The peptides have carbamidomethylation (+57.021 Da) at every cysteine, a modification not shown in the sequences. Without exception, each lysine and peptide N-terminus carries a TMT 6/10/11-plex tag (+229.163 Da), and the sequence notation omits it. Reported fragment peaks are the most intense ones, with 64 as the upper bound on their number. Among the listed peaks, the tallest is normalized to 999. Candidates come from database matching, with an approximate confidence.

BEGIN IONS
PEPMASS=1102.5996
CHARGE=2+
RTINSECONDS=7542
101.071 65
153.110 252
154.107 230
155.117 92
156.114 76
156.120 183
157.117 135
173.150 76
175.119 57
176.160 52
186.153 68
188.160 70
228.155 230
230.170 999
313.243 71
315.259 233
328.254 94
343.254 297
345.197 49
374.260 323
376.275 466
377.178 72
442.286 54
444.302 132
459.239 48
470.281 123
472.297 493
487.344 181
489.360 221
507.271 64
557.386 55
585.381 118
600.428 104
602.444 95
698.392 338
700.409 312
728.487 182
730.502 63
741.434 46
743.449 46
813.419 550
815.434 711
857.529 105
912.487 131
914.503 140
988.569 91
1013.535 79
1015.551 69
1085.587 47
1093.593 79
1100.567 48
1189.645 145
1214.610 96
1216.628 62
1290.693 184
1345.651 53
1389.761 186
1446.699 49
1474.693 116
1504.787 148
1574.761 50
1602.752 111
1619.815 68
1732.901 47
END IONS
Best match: LELDDVTSNM[+15.9949]E[-18.0106]QIIK
Certainty: 80%
Lower-ranked matches: LELDDVTS[-18.0106]NM[+15.9949]EQIIK (prob. 10%)
The site of the modification is ambiguous.
Observed mass: 2203.185 Da
Fragment ions (best match):
| m/z | ion |
|---|---|
| 230.170 | whole tag |
| 815.434 | b5 |
| 472.297 | b2 |
| 376.275 | y1 |
| 700.409 | b4 |
| 343.254 | b1 |
| 315.259 | a1 |
| 489.360 | y2 |
| 1389.761 | y10 |
| 1290.693 | y9 |
| 1504.787 | y11 |
| 1189.645 | y8 |
| 914.503 | b6 |
| 444.302 | a2 |
| 585.381 | b3 |
| 1474.693 | b11 |
| 1602.752 | b12 |
| 602.444 | y3 |
| 988.569 | y6 |
| 1093.593 | p-H2O 2+ |
| 1015.551 | b7 |
| 1619.815 | y12 |
| 101.071 | imm(Q) |
| 730.502 | y4 |
| 1216.628 | b9 |
| 557.386 | a3 |
| 1345.651 | b10-H2O |
| 1574.761 | a12 |
| 1446.699 | a11 |
| 1732.901 | y13 |
| 1085.587 | y7-NH3 |

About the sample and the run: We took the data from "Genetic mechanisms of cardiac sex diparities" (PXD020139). organism=Mus musculus. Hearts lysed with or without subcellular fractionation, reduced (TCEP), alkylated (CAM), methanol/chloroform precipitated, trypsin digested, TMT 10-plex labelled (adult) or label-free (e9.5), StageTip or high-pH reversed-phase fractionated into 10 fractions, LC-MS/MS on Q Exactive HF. Recorded for this sample: material: heart; mixed conditions: sexes and strains or genotypes in one TMT set; fraction: 3. Proteins were digested with trypsin. Which instrument and fragmentation? Q Exactive HF and HCD.